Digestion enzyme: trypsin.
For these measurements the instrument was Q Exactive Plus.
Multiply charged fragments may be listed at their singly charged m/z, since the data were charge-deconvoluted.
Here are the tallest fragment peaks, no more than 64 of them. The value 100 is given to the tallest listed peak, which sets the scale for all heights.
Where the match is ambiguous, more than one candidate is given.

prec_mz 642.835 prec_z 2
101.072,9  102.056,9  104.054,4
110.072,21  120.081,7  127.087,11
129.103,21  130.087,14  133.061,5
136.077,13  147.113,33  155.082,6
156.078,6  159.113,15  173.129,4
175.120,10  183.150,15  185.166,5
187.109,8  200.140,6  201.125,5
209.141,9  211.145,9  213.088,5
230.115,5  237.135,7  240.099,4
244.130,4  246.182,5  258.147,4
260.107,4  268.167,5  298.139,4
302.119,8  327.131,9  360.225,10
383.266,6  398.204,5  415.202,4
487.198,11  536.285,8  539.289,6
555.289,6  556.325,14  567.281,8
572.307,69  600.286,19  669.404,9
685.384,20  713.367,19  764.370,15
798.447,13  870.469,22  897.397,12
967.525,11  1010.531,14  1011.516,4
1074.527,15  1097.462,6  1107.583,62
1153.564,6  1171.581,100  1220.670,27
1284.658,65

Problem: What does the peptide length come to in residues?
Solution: 12 residues.

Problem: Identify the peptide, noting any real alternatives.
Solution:
1. LPGM(+15.99)GQIPDNVK | confident

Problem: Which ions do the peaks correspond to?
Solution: imm Q = 101.072; imm M = 104.054; int(PG-CO) = 127.087; y1-H2O = 129.103; y1-NH3 = 130.087; y1 = 147.113; int(PG) = 155.082; a2 = 183.150; b2 = 211.145; int(PD) = 213.088; y2 = 246.182; b3 = 268.167; int(PGM(+15.99)) = 302.119; int(PDN) = 327.131; y3 = 360.225; b4 = 415.202; int(PGM(+15.99)GQ) = 487.198; b6-CH4SO = 536.285; y5 = 572.307; b6 = 600.286; y6 = 685.384; b7 = 713.367; y8 = 870.469; y10-CH4SO = 1010.531; y10 = 1074.527; y11-CH4SO = 1107.583; y11-H2O = 1153.564; y11 = 1171.581; precursor = 1284.658

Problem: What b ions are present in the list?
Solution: b2, b3, b4, b6 and b7.

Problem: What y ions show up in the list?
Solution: y1, y2, y3, y5, y6, y8, y10 and y11.

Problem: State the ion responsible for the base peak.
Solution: Peak m/z 1171.581 -> y11: the last 11 residues (PGMGQIPDNVK), charge 1+.